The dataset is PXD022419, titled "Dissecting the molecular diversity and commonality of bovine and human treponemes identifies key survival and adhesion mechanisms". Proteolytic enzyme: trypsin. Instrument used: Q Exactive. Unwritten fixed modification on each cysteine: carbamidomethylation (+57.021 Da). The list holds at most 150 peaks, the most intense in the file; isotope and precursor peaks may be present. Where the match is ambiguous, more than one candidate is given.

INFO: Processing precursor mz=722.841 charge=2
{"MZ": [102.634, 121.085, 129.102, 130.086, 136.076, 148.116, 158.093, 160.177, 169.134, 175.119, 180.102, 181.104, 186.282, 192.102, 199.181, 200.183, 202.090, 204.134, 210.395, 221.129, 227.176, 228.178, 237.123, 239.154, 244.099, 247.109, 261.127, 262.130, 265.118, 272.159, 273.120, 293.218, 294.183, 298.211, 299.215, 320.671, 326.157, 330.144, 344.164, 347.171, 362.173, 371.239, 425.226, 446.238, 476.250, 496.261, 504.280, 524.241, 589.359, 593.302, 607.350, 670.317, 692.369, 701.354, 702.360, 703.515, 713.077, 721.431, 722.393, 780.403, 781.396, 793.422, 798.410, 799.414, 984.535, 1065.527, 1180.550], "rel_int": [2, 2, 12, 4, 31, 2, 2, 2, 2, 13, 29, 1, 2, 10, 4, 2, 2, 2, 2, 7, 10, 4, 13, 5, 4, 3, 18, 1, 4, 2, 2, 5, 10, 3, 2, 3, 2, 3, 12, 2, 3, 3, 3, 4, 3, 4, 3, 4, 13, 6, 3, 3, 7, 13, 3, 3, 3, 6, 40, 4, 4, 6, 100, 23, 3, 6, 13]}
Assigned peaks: 175.119 -> y1 +R | 347.171 -> y3 +GD | 446.238 -> y4 +V | 593.302 -> y5 +F | 692.369 -> y6 +V | 793.422 -> y7 +T | 1065.527 -> y10 +SGQ | 1180.550 -> y11 +D | 265.118 -> b2 +YT | 158.093 -> y1-NH3 | 273.120 -> y2-NH3 | 330.144 -> y3-NH3 | 247.109 -> b2-H2O | 237.123 -> a2 | 476.250 -> int. QTVF | 136.076 -> immonium Y
Candidates, best first:
- YTDSGQTVFVGDR (99%)
Molecular formula: C62H93N17O23
Monoisotopic mass: 1443.6630 Da
Share of listed intensity explained: 22%
Neutral mass: 1443.667 Da
Residues the ladder does not order: Y1-T2, S4-Q6, G11-D12